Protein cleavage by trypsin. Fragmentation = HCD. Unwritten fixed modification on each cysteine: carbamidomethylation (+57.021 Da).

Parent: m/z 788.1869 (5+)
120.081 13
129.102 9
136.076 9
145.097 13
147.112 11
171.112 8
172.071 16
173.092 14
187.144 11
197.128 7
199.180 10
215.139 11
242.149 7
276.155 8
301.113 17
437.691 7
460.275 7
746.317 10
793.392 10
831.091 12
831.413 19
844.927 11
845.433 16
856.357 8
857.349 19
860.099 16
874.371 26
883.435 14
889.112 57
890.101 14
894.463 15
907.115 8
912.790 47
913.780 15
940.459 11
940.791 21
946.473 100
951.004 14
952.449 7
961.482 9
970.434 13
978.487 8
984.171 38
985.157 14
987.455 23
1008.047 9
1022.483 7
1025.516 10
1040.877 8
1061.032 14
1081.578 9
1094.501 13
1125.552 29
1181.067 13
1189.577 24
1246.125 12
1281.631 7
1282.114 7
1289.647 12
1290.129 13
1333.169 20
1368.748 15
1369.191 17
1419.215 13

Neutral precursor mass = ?
It comes to 3935.898 Da, via (m/z − 1.00728) × 5.

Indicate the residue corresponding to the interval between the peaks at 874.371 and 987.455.
A gap of 113.084 fits leucine or isoleucine (L/I), residue mass 113.084.

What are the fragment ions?
y1+ 147.11; y2+ 276.16; y4+ 460.28; y16++ 1025.52; y17++ 1061.03; y18++ 1125.55; y19++ 1189.58; y19+++ 793.39; y20++ 1246.13; y20+++ 831.09; y21++ 1289.65; y21+++ 860.10; y22++ 1333.17; y22+++ 889.11; y23+++ 912.79; y24++ 1419.22; y24+++ 946.47; y25+++ 984.17; y27+++ 1040.88; b2+ 172.07; b3+ 301.11; b7+ 746.32; b9+ 874.37; b10+ 987.46; b28+++ 1022.48; y1-H2O+ 129.10; y13-H2O++ 831.41; y19-NH3++ 1181.07; b9-H2O+ 856.36; b9-NH3+ 857.35; b10-NH3+ 970.43; int(TA-CO) 145.10; int(GL) 171.11; int(TA) 173.09; int(IT-CO) 187.14; int(IT-H2O) 197.13; int(IT) 215.14; int(LQ) 242.15; Imm-F 120.08

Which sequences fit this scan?
NGESMLNAGLITASSLQEAEQLQREHEQFQHAIEK (prob. 98%)

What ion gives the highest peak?
The signal at m/z 946.473 is annotated y24+++: the last 24 residues (TASSLQEAEQLQREHEQFQHAIEK), charge 3+.

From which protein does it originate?
Triple functional domain protein (TRIO, O75962, Homo sapiens), residues 925 to 959; number of other genes with the same peptide: 1.

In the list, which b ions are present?
b2, b3, b7, b9, b10 and b28.

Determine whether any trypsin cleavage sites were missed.
Yes, 1; the enzyme did not cut after R24.